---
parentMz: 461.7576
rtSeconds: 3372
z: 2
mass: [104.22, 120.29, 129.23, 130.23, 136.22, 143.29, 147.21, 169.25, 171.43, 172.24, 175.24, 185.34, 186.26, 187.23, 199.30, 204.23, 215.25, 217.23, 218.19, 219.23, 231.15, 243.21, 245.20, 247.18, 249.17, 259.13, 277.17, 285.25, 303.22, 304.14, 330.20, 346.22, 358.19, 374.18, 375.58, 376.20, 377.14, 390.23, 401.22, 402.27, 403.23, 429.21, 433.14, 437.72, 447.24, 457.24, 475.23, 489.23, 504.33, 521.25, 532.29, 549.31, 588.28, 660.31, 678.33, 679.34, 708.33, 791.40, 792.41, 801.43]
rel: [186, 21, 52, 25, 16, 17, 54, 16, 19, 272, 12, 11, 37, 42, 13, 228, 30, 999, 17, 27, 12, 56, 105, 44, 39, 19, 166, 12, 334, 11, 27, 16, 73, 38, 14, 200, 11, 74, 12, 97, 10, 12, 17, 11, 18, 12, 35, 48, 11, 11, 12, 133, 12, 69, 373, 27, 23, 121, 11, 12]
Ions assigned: 147.21 (y1 +K); 204.23 (y2 +G); 303.22 (y3 +V); 402.27 (y4 +V); 549.31 (y5 +F); 678.33 (y6 +E); 791.40 (y7 +I); 245.20 (b2 +MI); 374.18 (b3 +E); 129.23 (y1-H2O); 186.26 (y2-H2O); 187.23 (y2-NH3); 660.31 (y6-H2O); 217.23 (a2); 403.23 (y4 isotope); 679.34 (y6 isotope); 792.41 (y7 isotope)
Ranked matches:
  MIEFVVGK, near certain, 99%
Formula: C43H71N9O11S
Error: +1.4 ppm
Share of listed intensity explained: 62%
Bonds covered: 7 of 7
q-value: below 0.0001
Protein match: Uncharacterized protein (SPN3US_0059, G5DEF2)
Position in protein: 66-73
Taxon: Salmonella phage
Residues whose order the peaks leave open: none

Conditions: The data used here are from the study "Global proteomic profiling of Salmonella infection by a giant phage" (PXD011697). Organism of origin: Salmonella phage SPN3US. Conditions of this sample: material: cells; medium: M9CA medium with glucose. Enzyme: trypsin. The peptides were measured on Orbitrap Fusion Lumos. Fragment m/z values are accurate only to about 0.5.